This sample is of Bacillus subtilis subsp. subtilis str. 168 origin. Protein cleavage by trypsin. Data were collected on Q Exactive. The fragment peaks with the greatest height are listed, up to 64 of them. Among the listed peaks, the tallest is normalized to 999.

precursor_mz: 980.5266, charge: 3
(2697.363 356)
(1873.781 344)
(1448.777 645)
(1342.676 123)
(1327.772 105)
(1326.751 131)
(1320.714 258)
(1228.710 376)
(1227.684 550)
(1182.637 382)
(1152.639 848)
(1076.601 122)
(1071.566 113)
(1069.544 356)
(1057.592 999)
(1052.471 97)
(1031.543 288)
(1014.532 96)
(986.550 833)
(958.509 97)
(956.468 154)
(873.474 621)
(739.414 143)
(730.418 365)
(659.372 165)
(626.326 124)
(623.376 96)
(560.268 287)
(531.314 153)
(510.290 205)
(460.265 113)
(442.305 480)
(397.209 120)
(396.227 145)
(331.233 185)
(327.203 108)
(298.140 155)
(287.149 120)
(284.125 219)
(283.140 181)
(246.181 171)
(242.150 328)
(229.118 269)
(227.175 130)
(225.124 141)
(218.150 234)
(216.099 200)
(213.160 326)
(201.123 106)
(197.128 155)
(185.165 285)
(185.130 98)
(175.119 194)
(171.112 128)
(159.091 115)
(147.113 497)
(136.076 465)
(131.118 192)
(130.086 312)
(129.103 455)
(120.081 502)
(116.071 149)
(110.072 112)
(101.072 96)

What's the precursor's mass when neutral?
2938.558 Da, the result of (m/z minus 1.00728) times 3.

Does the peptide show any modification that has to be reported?
Yes. Mods: methylation on E22.

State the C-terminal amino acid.
Lysine (K)

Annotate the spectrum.
Q immonium = 101.072, y1-H2O+ = 129.103, y1-NH3+ = 130.086, y1+ = 147.113, y2-NH3+ = 201.123, int(ASG) = 216.099, y2+ = 218.150, int(GLA) = 242.150, int(PDA) = 284.125, y3+ = 331.233, int(PDAL) = 397.209, int(PDALL) = 510.290, y5+ = 531.314, b5+ = 560.268, int(PDALLI) = 623.376, y6+ = 659.372, y7+ = 730.418, y8+ = 873.474, b9+ = 956.468, y9+ = 986.550, y10+ = 1057.592, b10+ = 1069.544, b11+ = 1182.637, y12+ = 1227.684, y13+ = 1326.751

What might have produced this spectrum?
1. SKNETPDALLIASGSEVGLAIE(+14.02)AQAELAK, probability 90%

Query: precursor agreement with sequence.
Against the calculated m/z of 980.5239, the error is +2.7 ppm.

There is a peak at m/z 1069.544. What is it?
Peak at m/z 1069.544, assigned b10+: the first 10 residues (SKNETPDALL), charge 1+.